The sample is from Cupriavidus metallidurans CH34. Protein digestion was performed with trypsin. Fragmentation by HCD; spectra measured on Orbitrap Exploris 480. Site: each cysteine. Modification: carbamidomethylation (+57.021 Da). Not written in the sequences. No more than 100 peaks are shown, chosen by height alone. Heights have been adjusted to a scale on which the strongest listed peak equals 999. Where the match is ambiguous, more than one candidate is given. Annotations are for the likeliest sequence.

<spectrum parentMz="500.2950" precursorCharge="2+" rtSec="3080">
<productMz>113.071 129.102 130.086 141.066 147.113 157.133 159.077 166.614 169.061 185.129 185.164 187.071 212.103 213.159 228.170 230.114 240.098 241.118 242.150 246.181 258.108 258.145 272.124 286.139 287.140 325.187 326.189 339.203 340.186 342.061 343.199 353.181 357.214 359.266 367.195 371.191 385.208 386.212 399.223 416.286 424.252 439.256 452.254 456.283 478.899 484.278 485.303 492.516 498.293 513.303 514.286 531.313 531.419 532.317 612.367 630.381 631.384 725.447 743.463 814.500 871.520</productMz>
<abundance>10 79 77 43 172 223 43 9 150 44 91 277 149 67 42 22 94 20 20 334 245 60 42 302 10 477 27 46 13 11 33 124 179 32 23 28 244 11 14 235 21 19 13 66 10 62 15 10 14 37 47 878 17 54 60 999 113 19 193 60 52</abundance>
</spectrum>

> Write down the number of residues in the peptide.
10 residues in total.

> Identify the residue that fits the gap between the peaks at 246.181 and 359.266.
The observed gap, 113.085, agrees with the residue mass of leucine or isoleucine (L/I), 113.084.

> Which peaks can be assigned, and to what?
[(147.113, "y1"), (246.181, "y2"), (359.266, "y3"), (416.286, "y4"), (187.071, "b2"), (258.108, "b3"), (371.191, "b4"), (129.102, "y1-18"), (130.086, "y1-17"), (228.170, "y2-18"), (513.303, "y5-17"), (612.367, "y6-17"), (169.061, "b2-18"), (240.098, "b3-18"), (353.181, "b4-18"), (452.254, "b5-18"), (159.077, "a2"), (230.114, "a3"), (343.199, "a4"), (242.150, "internal GAI")]

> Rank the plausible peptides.
EGAIVNGIVK
Conf.: 99%

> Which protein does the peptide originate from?
30S ribosomal protein S1 (rpsA, Q1LQG8), residues 196 to 205.